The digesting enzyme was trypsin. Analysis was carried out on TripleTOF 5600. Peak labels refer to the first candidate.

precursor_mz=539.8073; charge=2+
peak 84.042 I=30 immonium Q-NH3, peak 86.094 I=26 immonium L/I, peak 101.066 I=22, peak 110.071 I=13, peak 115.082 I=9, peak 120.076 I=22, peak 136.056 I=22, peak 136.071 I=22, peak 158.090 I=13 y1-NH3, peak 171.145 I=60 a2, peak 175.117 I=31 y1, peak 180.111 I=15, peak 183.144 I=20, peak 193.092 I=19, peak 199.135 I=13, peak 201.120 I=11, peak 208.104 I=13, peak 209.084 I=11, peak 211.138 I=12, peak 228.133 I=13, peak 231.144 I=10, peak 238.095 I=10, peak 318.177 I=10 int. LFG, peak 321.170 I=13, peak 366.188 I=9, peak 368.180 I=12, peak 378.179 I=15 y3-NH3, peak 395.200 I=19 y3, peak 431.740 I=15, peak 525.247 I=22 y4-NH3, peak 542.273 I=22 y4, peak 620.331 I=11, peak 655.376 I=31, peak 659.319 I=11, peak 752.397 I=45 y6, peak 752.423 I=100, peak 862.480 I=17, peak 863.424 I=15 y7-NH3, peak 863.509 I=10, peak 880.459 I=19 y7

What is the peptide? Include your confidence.
VVQPLFGYR, 0.99

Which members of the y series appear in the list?
y1, y3, y4, y6 and y7.

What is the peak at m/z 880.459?
m/z 880.459 is assigned as y7, that is, the last 7 residues (QPLFGYR), charge 1+.